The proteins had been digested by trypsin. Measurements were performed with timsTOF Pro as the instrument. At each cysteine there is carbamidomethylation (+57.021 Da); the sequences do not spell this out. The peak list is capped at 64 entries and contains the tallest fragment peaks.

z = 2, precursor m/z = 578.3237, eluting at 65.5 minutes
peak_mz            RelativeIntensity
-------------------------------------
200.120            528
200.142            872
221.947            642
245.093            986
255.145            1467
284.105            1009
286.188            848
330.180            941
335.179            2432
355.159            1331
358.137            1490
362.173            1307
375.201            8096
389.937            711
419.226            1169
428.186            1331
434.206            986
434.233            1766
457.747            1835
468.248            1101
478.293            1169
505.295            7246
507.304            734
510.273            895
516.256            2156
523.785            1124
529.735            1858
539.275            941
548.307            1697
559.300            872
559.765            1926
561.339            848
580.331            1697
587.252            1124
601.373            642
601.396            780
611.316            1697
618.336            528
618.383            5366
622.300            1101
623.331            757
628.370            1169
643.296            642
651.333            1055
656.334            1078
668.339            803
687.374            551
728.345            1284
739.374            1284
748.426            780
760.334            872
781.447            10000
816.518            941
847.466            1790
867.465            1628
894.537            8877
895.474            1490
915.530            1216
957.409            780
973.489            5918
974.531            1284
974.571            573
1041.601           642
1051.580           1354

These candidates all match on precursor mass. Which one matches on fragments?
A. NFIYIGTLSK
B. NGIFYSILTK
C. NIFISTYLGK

Final answer: A, NFIYIGTLSK. The matched b and y ions number 6 for A, 1 for B and 3 for C.

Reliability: secure
Fragment annotation: b(2)-NH3 at 245.093, b(3) at 375.201, y(5) at 505.295, y(6) at 618.383, y(7) at 781.447, y(8) at 894.537, y(9) at 1041.601